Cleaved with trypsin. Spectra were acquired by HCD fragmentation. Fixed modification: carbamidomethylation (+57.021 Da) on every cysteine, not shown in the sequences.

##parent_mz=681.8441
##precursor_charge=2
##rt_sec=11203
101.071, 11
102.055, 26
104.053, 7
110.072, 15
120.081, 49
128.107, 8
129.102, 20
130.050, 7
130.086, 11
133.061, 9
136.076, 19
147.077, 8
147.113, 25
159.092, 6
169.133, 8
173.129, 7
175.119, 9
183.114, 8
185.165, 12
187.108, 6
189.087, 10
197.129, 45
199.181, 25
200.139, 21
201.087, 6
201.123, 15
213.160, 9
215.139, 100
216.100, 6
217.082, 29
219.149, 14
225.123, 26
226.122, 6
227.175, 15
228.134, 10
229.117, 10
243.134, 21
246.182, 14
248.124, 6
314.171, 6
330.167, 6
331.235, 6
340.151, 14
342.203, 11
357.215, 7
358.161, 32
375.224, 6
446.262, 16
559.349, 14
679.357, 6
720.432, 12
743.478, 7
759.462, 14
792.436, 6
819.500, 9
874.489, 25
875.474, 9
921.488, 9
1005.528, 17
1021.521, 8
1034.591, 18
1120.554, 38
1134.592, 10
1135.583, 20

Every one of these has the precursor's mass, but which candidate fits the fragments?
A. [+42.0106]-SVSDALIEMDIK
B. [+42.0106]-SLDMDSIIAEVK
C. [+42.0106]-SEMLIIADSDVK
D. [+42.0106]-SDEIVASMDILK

B fits best.

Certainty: 0.99
Fragment matches:
m/z 215.139: a2
m/z 1120.554: y10
m/z 358.161: b3
m/z 225.123: b2-H2O
m/z 102.055: a1
m/z 199.181: internal II-CO
m/z 147.113: y1
m/z 874.489: y8
m/z 243.134: b2
m/z 129.102: y1-H2O
m/z 1005.528: y9
m/z 446.262: y4
m/z 201.123: internal SI
m/z 227.175: internal II
m/z 340.151: b3-H2O
m/z 246.182: y2
m/z 759.462: y7
m/z 559.349: y5
m/z 130.086: y1-NH3
m/z 229.117: internal LD
m/z 183.114: internal SI-H2O
m/z 104.053: imm(M)
m/z 130.050: b1
m/z 173.129: internal SI-CO
m/z 357.215: y3-H2O
m/z 375.224: y3
m/z 314.171: internal IAE
m/z 201.087: internal AE
m/z 330.167: a3